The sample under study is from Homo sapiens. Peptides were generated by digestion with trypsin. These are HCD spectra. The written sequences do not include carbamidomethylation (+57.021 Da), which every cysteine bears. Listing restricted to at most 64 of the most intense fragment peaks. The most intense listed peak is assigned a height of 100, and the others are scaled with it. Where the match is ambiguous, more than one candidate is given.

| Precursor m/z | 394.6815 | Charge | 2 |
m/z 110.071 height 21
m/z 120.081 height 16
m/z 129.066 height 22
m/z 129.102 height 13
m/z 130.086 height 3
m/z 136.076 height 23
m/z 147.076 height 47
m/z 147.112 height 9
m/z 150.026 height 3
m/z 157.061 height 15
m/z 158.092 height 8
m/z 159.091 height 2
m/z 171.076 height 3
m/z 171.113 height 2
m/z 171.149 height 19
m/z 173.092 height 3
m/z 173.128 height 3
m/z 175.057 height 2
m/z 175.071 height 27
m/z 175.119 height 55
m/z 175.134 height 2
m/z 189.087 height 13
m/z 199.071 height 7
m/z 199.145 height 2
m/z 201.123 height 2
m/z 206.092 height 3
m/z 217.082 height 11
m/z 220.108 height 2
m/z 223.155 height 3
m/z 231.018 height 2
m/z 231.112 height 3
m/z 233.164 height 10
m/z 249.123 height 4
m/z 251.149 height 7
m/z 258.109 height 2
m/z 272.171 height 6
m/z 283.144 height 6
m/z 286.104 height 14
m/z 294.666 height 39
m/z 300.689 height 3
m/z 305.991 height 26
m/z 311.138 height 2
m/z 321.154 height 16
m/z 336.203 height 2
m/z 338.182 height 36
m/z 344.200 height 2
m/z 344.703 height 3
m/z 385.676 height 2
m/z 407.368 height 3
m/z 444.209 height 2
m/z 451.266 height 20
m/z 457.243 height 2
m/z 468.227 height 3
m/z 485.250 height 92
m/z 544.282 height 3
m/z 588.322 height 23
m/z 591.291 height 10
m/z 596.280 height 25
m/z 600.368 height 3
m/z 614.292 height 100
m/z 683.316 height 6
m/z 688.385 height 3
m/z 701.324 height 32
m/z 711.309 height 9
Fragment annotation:
175.12	y1 +R
338.18	y2 +Y
485.25	y3 +F
614.29	y4 +E
701.32	y5 +S
175.07	b2 +SS
158.09	y1-NH3
321.15	y2-NH3
468.23	y3-NH3
596.28	y4-H2O
683.32	y5-H2O
157.06	b2-H2O
286.10	b3-H2O
147.08	a2
385.68	p-H2O 2+
189.09	internal-SE-CO
199.07	internal-SE-H2O
217.08	internal-SE
283.14	internal-FY-CO
311.14	internal-FY
120.08	Imm-F
136.08	Imm-Y
Top candidate: SSEFYR (confident)
Calculated monoisotopic mass: 787.3501 Da
Precursor mass error: -2.1 ppm
Matched intensity: 65%
Bonds covered: 5 of 5
Source protein: MICOS complex subunit MIC19 (CHCHD3, Q9NX63)
Location: 152-157
Order not fixed by the main ion series: none